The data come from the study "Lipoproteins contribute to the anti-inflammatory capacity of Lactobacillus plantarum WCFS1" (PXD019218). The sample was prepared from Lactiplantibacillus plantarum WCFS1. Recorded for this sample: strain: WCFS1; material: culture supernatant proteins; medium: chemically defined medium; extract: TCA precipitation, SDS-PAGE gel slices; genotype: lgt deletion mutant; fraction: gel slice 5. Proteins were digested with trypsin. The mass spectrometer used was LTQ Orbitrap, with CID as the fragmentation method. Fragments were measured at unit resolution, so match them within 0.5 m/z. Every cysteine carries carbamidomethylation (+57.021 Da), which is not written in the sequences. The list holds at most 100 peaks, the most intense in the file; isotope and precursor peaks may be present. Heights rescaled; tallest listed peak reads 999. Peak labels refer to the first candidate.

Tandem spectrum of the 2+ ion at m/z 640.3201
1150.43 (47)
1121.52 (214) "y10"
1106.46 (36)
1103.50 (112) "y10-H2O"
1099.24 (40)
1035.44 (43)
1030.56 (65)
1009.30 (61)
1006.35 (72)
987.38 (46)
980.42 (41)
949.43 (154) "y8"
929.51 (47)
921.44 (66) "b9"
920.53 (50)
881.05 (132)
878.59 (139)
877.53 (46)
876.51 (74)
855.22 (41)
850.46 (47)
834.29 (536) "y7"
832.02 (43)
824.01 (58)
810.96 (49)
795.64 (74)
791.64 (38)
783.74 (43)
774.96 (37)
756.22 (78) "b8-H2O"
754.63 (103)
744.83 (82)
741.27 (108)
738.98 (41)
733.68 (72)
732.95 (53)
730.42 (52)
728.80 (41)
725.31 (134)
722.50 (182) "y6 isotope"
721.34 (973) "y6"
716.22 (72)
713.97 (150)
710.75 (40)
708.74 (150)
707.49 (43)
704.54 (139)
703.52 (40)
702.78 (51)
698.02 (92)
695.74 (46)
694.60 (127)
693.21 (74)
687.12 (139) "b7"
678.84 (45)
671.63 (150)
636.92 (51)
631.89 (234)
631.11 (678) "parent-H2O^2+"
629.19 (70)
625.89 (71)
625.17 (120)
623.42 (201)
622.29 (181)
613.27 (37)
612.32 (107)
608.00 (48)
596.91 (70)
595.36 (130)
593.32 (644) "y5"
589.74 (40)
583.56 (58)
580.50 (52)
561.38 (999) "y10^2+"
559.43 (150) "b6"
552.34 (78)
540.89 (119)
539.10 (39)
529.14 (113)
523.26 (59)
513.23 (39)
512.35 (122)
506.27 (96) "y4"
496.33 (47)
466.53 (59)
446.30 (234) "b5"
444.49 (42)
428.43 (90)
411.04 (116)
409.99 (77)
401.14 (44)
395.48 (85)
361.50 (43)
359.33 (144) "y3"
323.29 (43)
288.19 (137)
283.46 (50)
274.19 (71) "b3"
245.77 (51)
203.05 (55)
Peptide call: SAN(+0.98)GDIQSFLAR (0.99)
Modified residues: deamidation on N3
Calculated mass: 1278.6204 Da
Error: +4.1 ppm
Bonds covered: 8 of 11
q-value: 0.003
Protein's organism: Lactiplantibacillus plantarum
Measured neutral mass: 1278.626 Da
Order not fixed by the main ion series: S1-A2, L10-R12